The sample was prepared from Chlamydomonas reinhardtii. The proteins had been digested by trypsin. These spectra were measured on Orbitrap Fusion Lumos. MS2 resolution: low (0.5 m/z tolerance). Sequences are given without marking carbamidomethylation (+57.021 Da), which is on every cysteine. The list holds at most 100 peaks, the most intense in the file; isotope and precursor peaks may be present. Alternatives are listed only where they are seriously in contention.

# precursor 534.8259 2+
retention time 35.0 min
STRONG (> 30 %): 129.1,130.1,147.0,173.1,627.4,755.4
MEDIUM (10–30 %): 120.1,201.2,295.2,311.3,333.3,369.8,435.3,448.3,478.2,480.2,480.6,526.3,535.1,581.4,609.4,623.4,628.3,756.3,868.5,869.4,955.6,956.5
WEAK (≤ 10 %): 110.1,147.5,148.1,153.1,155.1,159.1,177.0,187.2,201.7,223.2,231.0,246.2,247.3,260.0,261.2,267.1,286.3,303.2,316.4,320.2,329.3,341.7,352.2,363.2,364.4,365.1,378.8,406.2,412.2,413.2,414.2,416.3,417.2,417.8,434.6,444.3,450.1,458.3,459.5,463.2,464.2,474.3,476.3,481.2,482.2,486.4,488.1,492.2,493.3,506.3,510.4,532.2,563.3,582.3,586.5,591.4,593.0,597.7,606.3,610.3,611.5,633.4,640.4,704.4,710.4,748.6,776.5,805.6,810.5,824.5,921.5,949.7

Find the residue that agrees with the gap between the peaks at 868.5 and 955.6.
Spacing 87.1 -> serine (S), residue mass 87.0.

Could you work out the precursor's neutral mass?
Mass (neutral) 1067.637 Da, computed as (m/z − 1.00728) × 2.

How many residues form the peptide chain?
The peptide has 9 residues.

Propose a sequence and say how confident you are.
ISIKFFSVK [confident]

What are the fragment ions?
129.1  y1-18
627.4  y5
755.4  y6
173.1  a2
147.0  y1
120.1  imm. F
756.3  y6 13C
201.2  b2
628.3  y5 13C
480.2  y4
955.6  y8
868.5  y7
609.4  y5-18
333.3  y3
478.2  y8^2
956.5  y8 13C
869.4  y7 13C
295.2  b5^2
610.3  y5-18 13C
246.2  y2
286.3  a3

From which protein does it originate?
Small ribosomal subunit protein uS3c (rps3, Q08365), residues 596 to 604.

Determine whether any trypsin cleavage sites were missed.
Total missed: 1 (after K4).

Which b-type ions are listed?
b2 and b5.